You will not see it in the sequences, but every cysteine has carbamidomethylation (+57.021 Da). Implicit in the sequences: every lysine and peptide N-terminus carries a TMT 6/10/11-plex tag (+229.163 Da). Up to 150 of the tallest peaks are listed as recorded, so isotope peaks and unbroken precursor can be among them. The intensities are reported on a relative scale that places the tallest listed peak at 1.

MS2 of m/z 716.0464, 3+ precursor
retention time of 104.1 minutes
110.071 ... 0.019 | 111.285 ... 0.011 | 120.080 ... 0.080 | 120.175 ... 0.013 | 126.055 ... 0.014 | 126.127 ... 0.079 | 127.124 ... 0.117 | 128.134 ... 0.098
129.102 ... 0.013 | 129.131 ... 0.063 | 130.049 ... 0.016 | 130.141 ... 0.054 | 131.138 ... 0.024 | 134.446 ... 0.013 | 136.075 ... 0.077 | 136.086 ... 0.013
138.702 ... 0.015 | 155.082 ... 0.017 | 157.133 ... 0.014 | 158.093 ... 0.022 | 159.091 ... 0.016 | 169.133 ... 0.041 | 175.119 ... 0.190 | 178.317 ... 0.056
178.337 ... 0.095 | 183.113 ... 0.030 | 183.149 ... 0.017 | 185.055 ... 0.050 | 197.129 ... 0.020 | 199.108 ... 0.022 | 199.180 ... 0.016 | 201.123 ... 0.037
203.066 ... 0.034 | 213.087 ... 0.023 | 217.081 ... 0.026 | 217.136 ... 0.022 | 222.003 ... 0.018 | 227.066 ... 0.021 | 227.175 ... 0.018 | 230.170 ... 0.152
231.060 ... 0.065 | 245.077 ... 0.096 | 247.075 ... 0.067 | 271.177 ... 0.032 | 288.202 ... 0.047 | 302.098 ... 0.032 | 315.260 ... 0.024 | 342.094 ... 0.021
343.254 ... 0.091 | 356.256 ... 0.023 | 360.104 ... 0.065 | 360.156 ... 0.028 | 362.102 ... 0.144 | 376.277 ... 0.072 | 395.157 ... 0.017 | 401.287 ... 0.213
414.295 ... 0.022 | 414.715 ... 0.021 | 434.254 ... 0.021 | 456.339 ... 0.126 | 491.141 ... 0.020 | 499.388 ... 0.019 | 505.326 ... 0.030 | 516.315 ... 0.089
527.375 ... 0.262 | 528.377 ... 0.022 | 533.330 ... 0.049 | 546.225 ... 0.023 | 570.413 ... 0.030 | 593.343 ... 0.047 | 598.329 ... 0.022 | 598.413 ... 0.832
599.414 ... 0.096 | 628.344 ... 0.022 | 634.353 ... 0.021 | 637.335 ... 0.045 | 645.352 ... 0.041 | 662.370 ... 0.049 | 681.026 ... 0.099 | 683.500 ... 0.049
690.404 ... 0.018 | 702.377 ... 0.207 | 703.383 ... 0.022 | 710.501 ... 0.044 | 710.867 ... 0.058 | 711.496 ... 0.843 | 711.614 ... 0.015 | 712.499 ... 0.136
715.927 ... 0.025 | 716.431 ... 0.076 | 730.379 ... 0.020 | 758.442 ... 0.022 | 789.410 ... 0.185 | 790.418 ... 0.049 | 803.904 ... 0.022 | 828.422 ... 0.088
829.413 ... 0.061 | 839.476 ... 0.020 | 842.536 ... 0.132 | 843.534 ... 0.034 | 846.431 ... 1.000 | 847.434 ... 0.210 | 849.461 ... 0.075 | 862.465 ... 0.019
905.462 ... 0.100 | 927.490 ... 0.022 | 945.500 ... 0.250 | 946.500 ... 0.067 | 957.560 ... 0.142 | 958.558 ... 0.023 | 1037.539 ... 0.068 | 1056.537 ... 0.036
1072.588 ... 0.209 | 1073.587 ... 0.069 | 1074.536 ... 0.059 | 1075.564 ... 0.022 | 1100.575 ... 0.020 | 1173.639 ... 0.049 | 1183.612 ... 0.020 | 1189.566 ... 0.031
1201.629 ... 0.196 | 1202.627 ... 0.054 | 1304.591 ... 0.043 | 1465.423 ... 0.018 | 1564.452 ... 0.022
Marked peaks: 175.119 (y1), 288.202 (y2), 401.287 (y3), 516.315 (y4), 645.352 (y5), 702.377 (y6), 789.410 (y7), 846.431 (y8), 945.500 (y9), 1074.536 (y10), 1189.566 (y11), 1304.591 (y12), 343.254 (b1), 456.339 (b2), 527.375 (b3), 598.413 (b4), 711.496 (b5), 842.536 (b6), 957.560 (b7), 1072.588 (b8), 1201.629 (b9), 158.093 (y1-NH3), 271.177 (y2-NH3), 828.422 (y8-H2O), 414.715 (y8-H2O^2), 927.490 (y9-H2O), 1056.537 (y10-H2O), 1183.612 (b9-H2O), 315.260 (a1), 570.413 (a4), 683.500 (a5), 1173.639 (a9), 199.180 (int LL-CO), 203.066 (int DD-CO), 217.081 (int DE-CO), 227.066 (int DE-H2O), 227.175 (int LL), 231.060 (int DD), 245.077 (int DE), 247.075 (int MD), 302.098 (int GED), 342.094 (int DDE-H2O), 360.104 (int DDE), 360.156 (int LMD), 362.102 (int MDD), 491.141 (int MDDE), 230.170 (cleaved tag), 126.127 (reporter), 127.124 (reporter), 128.134 (reporter), 129.131 (reporter), 130.141 (reporter), 131.138 (reporter), 528.377 (b3+i), 599.414 (b4+i), 703.383 (y6+i), 712.499 (b5+i), 790.418 (y7+i), 843.534 (b6+i), 847.434 (y8+i), 946.500 (y9+i), 958.558 (b7+i), 1073.587 (b8+i), 1202.627 (b9+i)
First choice: LLAALMDDEVGSGEDLLR (secure)
Theoretical neutral mass: 2145.1190 Da; Precursor error: -0.8 ppm; Matched intensity: 79%; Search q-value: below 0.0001; Protein: Talin-2 (TLN2, Q9Y4G6); Species: Homo sapiens; Neutral mass: 2145.117 Da

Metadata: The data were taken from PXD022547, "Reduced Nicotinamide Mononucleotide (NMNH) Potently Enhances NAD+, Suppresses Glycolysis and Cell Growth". Sample origin: Homo sapiens. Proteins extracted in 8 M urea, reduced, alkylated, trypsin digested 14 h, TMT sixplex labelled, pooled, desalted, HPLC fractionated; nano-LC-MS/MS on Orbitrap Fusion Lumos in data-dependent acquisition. Sample details: material: cultured cells. Protease: trypsin. Instrument used: Orbitrap Fusion Lumos. Fragmentation used: HCD.